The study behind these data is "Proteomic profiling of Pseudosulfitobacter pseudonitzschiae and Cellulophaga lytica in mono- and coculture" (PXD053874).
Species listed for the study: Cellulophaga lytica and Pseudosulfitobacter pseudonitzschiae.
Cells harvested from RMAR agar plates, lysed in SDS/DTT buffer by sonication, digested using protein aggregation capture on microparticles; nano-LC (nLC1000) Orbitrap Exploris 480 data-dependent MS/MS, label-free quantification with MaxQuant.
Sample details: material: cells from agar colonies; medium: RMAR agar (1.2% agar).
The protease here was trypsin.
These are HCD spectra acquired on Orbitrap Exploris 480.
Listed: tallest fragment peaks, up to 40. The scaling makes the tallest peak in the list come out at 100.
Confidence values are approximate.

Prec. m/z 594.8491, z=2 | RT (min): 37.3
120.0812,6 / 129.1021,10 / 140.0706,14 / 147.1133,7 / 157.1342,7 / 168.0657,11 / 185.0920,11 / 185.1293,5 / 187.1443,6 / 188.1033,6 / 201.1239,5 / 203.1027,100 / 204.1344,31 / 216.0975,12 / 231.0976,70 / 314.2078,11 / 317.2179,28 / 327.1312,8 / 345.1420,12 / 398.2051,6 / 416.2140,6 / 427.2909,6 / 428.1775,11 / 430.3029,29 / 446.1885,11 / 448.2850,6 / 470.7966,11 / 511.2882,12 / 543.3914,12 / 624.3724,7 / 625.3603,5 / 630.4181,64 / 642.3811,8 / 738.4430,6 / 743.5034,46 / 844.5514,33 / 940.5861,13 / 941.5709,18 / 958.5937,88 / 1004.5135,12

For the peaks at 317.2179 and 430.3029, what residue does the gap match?
The gap comes to 113.0850. The residue that fits is leucine or isoleucine (L/I), residue mass 113.0841.

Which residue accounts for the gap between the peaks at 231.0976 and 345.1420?
The peaks are 114.0444 apart, matching asparagine (N) with residue mass 114.0429.

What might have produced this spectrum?
TENTLSILLGK
Certainty: 0.99
Could also be: none

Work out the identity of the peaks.
  147.11 y1 +K
  204.13 y2 +G
  317.22 y3 +L
  430.30 y4 +L
  543.39 y5 +I
  630.42 y6 +S
  743.50 y7 +L
  844.55 y8 +T
  958.59 y9 +N
  231.10 b2 +TE
  345.14 b3 +N
  446.19 b4 +T
  129.10 y1-H2O
  940.59 y9-H2O
  941.57 y9-NH3
  470.80 y9-H2O++
  327.13 b3-H2O
  428.18 b4-H2O
  203.10 a2
  188.10 internal-NT-CO
  201.12 internal-LS
  216.10 internal-NT
  314.21 internal-LSI
  416.21 internal-NTLS
  427.29 internal-LSIL